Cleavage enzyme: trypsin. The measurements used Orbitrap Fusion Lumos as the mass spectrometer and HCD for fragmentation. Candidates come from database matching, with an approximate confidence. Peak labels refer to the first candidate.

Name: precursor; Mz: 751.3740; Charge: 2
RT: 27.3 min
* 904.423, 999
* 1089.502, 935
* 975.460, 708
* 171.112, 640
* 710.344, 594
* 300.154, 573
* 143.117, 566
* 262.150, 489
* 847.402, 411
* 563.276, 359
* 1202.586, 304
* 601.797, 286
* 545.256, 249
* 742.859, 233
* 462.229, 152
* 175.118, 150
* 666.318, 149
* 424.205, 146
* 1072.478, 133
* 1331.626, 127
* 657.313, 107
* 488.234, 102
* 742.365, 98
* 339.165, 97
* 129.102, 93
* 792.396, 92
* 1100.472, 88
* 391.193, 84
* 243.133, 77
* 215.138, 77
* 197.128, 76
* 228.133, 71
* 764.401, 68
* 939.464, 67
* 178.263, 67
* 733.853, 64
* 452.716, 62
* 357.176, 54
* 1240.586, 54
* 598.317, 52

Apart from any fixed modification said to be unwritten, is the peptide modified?
None to report.

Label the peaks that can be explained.
175.12  y1 +R
262.15  y2 +S
391.19  y3 +E
462.23  y4 +A
563.28  y5 +T
710.34  y6 +F
847.40  y7 +H
424.21  y7++
904.42  y8 +G
452.72  y8++
975.46  y9 +A
488.23  y9++
1089.50  y10 +N
545.26  y10++
1202.59  y11 +L
601.80  y11++
1331.63  y12 +E
666.32  y12++
171.11  b2 +GL
300.15  b3 +E
598.32  b6 +LNA
792.40  b8 +GH
939.46  b9 +F
1240.59  b12 +TAE
1072.48  y10-NH3
657.31  y12-H2O++
143.12  a2
764.40  a8
742.37  precursor-H2O++
742.86  precursor-NH3++
215.14  LE-CO internal
228.13  LN internal
243.13  LE internal
339.17  ELN-H2O internal
357.18  ELN internal

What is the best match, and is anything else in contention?
GLELNAGHFTAESR
Probability: 99%

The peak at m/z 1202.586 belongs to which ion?
Peak m/z 1202.586 -> y11: the last 11 residues (LNAGHFTAESR), charge 1+.